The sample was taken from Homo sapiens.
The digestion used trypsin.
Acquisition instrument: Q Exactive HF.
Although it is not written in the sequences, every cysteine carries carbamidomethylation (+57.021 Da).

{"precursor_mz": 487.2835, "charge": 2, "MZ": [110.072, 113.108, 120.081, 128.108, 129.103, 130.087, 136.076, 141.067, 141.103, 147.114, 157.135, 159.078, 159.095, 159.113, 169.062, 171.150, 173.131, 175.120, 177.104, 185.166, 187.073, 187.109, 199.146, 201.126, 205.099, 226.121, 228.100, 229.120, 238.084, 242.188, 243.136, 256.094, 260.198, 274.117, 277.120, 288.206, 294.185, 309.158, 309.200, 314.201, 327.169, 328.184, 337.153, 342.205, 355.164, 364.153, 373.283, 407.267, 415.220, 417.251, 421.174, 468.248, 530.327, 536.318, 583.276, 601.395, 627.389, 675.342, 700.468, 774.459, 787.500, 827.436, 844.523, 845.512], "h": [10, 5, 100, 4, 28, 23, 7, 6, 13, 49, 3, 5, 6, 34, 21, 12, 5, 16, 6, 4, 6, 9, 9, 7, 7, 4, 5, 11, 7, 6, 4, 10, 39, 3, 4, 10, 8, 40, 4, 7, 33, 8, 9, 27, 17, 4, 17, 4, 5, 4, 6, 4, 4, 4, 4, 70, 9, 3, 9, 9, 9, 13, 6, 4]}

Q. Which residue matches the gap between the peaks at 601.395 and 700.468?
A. The separation is 99.073, consistent with valine (V) at residue mass 99.068.

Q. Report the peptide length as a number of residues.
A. Residue count: 9.

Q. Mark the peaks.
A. 147.114 -> y1 | 260.198 -> y2 | 373.283 -> y3 | 601.395 -> y5 | 700.468 -> y6 | 787.500 -> y7 | 844.523 -> y8 | 187.073 -> b2 | 129.103 -> y1-H2O | 130.087 -> y1-NH3 | 242.188 -> y2-H2O | 169.062 -> b2-H2O | 256.094 -> b3-H2O | 355.164 -> b4-H2O | 468.248 -> b5-H2O | 583.276 -> b6-H2O | 159.078 -> a2 | 342.205 -> internal LDI | 415.220 -> internal SVLD

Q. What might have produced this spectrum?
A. EGSVLDILK
Confidence: high

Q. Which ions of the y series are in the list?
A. y1, y2, y3, y5, y6, y7 and y8.